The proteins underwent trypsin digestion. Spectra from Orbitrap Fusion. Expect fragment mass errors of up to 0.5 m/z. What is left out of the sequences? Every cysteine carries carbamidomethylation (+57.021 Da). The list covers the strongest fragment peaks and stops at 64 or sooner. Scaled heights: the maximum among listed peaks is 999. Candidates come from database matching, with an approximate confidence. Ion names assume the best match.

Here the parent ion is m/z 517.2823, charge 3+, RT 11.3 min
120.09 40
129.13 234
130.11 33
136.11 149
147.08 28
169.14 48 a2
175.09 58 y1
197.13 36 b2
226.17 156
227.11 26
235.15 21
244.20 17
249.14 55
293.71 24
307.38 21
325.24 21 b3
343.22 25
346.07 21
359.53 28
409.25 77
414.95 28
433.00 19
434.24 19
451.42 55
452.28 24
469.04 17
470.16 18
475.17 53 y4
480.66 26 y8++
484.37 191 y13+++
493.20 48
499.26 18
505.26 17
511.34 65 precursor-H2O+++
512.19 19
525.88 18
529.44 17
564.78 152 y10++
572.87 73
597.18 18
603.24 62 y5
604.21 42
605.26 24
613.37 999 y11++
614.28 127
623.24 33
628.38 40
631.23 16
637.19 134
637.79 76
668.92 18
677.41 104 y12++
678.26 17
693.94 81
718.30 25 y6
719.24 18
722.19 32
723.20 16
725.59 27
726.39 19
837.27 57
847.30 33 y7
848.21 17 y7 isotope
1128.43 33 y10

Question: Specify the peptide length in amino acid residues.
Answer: Peptide length = 14 residues.

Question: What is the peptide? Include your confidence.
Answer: VPKPPAIEDKGNER, 99%

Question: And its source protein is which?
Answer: Heat shock protein 23 (Hsp23, P02516, Drosophila melanogaster), residues 143 to 156.

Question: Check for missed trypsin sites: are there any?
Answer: Uncut after K10; total 1.

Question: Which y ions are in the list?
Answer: y1, y4, y5, y6, y7, y8, y10, y11, y12 and y13.